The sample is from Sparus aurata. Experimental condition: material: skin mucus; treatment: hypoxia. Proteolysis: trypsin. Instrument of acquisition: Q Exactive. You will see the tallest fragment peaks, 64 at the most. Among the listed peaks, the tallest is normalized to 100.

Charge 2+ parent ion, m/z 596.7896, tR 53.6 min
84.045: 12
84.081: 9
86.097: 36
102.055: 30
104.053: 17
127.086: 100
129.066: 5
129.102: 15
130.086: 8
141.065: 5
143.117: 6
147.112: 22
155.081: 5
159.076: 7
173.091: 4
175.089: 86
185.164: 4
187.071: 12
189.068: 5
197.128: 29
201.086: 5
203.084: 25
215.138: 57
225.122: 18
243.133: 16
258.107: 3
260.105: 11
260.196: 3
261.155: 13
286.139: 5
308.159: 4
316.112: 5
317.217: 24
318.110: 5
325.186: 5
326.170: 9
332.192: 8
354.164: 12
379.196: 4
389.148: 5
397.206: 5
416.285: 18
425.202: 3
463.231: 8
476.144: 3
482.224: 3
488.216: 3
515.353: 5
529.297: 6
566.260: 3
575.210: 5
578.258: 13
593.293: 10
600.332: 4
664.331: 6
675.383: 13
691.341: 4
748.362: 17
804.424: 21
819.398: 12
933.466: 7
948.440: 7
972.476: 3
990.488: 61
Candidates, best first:
* AMGEEC(cam)VVGIK	firm, 99%
Modified residues: carbamidomethylation on C6
Elemental formula: C49H85N13O17S2
Error: +1.6 ppm
Intensity explained: 53%
Cleavages seen: 9 of 10
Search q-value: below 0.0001
From protein: Eukaryotic translation initiation factor 5A (eif5a2, A0A671YTM4)
Position in protein: 141-151
Protein's organism: Sparus aurata
Observed mass: 1191.565 Da
Fragment ions:
147.112 → y1
260.196 → y2
317.217 → y3
416.285 → y4
515.353 → y5
675.383 → y6
804.424 → y7
933.466 → y8
990.488 → y9
203.084 → b2
260.105 → b3
389.148 → b4
129.102 → y1-H2O
130.086 → y1-NH3
972.476 → y9-H2O
175.089 → a2
159.076 → internal-GE-CO
187.071 → internal-GE
189.068 → internal-MG
316.112 → internal-GEE
318.110 → internal-MGE
476.144 → internal-GEEC(cam)
488.216 → internal-EC(cam)VV
84.045 → immonium E-H2O
84.081 → immonium K-NH3
86.097 → immonium L/I
102.055 → immonium E
104.053 → immonium M